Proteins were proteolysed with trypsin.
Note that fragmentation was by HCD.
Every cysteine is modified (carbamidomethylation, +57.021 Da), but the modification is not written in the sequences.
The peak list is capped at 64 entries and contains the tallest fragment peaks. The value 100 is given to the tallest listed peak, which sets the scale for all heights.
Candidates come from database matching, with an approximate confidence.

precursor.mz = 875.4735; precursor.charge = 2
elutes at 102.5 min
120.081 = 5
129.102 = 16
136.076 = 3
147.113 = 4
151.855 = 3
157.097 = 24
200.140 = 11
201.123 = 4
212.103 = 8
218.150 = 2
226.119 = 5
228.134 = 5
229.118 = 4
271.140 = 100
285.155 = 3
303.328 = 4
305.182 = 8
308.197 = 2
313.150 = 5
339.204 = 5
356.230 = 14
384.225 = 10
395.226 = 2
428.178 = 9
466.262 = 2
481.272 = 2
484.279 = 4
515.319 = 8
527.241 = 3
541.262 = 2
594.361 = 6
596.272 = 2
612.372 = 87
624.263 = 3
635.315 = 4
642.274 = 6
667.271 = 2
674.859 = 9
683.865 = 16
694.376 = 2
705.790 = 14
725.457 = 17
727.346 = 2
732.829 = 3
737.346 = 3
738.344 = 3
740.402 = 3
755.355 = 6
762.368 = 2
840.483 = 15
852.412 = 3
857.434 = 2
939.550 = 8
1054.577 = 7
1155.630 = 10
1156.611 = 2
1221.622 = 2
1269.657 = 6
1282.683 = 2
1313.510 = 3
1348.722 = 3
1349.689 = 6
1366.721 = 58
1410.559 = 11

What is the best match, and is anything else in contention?
GVNLPNTDVDLPPLSAK [confident, 99%]

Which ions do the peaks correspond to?
147.113: y1, 218.150: y2, 305.182: y3, 515.319: y5, 612.372: y6, 725.457: y7, 840.483: y8, 939.550: y9, 1054.577: y10, 1155.630: y11, 1366.721: y13, 683.865: y13 2+, 740.402: y14 2+, 157.097: b2, 271.140: b3, 384.225: b4, 200.140: y2-H2O, 201.123: y2-NH3, 594.361: y6-H2O, 1348.722: y13-H2O, 1349.689: y13-NH3, 674.859: y13-H2O 2+, 129.102: a2, 356.230: a4, 212.103: int(PN), 228.134: int(NL), 229.118: int(DL), 308.197: int(LPP), 313.150: int(PNT), 428.178: int(PNTD), 642.274: int(PNTDVD)

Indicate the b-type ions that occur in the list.
b2, b3 and b4.

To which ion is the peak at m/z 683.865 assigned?
The signal at m/z 683.865 corresponds to y13 2+, namely the last 13 residues (PNTDVDLPPLSAK), charge 2+.

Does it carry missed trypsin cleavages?
No, none.